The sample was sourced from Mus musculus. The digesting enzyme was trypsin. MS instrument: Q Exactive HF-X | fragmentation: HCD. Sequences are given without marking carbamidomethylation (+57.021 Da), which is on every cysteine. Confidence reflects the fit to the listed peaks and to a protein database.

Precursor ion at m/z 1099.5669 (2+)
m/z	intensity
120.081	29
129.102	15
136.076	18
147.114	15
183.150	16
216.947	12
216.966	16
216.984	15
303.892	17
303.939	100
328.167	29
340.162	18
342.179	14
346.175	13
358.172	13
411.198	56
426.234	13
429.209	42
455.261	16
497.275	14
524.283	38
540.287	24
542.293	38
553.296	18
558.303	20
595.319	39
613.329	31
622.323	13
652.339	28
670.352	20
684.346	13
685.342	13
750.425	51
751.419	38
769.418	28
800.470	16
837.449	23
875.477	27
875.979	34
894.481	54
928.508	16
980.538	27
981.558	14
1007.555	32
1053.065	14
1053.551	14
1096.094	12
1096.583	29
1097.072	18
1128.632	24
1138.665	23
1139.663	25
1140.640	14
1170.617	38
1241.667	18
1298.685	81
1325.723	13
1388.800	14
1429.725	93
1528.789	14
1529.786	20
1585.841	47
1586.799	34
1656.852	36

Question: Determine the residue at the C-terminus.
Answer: K, that is, lysine.

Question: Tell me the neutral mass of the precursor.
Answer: M = (m/z − 1.00728) × 2 = 2197.119 Da.

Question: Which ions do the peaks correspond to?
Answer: 147.114 y1 | 540.287 y4 | 750.425 y6 | 837.449 y7 | 894.481 y8 | 1007.555 y9 | 1170.617 y10 | 1241.667 y11 | 1298.685 y12 | 1429.725 y13 | 1528.789 y14 | 1656.852 y16 | 358.172 b5 | 429.209 b6 | 542.293 b7 | 613.329 b8 | 670.352 b9 | 769.418 b10 | 129.102 y1-H2O | 340.162 b5-H2O | 411.198 b6-H2O | 524.283 b7-H2O | 595.319 b8-H2O | 652.339 b9-H2O | 751.419 b10-H2O | 136.076 immonium Y | 1529.786 y14 M+1

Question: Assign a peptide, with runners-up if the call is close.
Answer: SAAAGALAGVMGAYLGSPIYMVK
Confidence: 90%
Other possibilities: nothing close

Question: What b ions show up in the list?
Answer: b5, b6, b7, b8, b9 and b10.

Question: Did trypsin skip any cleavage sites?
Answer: Zero.